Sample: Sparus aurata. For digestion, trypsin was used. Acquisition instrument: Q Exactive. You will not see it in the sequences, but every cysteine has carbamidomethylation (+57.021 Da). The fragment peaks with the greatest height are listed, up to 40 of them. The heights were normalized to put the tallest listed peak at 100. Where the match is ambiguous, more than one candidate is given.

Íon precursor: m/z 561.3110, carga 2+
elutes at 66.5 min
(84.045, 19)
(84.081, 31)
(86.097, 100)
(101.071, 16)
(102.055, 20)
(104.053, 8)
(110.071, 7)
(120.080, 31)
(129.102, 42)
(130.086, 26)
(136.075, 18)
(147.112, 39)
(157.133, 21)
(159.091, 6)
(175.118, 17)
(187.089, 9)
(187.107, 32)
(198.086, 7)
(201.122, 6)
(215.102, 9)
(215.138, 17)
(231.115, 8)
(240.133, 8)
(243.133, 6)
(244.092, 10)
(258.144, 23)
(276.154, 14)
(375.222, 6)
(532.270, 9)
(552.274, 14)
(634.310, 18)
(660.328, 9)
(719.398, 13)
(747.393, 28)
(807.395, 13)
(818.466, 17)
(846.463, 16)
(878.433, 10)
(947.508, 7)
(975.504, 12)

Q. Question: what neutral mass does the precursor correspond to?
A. The calculation (m/z − 1.00728) × 2 returns 1120.607 Da.

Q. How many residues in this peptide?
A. 9 residues long.

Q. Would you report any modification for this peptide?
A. No modification to report.

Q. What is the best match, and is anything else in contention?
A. RFCLGIVEK
Match confidence: almost certain, 99%

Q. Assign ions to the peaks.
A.
Imm-E-H2O	84.05
Imm-K-NH3	84.08
Imm-L/I	86.10
Imm-E	102.06
Imm-F	120.08
y1-H2O	129.10
y1-NH3	130.09
y1	147.11
y2-H2O	258.14
y2	276.15
y3	375.22
b5	634.31
a6	719.40
b6	747.39
a7	818.47
b7	846.46
a8	947.51
b8	975.50

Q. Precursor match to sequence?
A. Computed m/z 561.3104, giving +1.0 ppm error.

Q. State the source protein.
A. Phosphomannomutase (PMM2, A0A671UVY5), residues 193 to 201.

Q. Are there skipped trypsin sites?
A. n = 1; after R1.